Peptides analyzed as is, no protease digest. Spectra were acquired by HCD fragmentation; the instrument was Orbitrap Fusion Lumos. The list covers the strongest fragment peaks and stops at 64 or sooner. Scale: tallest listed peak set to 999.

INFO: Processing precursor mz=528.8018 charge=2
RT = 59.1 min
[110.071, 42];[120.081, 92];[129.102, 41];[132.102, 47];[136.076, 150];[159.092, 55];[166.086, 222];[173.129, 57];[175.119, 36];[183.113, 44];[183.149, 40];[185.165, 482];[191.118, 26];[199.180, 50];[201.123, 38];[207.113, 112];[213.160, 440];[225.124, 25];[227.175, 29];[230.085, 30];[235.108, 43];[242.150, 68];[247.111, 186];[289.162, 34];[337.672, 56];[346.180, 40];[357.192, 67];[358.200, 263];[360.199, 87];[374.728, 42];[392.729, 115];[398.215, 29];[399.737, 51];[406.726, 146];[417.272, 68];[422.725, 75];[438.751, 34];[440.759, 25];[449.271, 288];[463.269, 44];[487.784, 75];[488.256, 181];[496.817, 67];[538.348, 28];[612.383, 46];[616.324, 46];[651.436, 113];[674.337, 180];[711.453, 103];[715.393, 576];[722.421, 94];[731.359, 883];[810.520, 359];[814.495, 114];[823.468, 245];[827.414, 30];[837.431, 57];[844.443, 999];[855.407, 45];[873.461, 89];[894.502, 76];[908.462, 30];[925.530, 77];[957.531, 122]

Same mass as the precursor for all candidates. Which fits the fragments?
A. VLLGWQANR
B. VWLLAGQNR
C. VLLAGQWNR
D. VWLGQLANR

A - VLLGWQANR.

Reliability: 0.99
Peak annotations: 159.09 imm(W); 175.12 y1; 185.17 a2; 199.18 internal-LL-CO; 213.16 b2; 227.18 internal-LL; 289.16 y2; 337.67 y5^2; 357.19 internal-LGW; 360.20 y3; 422.73 y7^2; 488.26 y4; 674.34 y5; 731.36 y6; 827.41 y7-NH3; 844.44 y7; 957.53 y8
Likely interfering peptide: VM(+15.99)VVRNPII (2+), giving 132.10 y1; 247.11 b2; 346.18 b3; 612.38 y5; 711.45 y6; 715.39 b6; 810.52 y7; 925.53 b8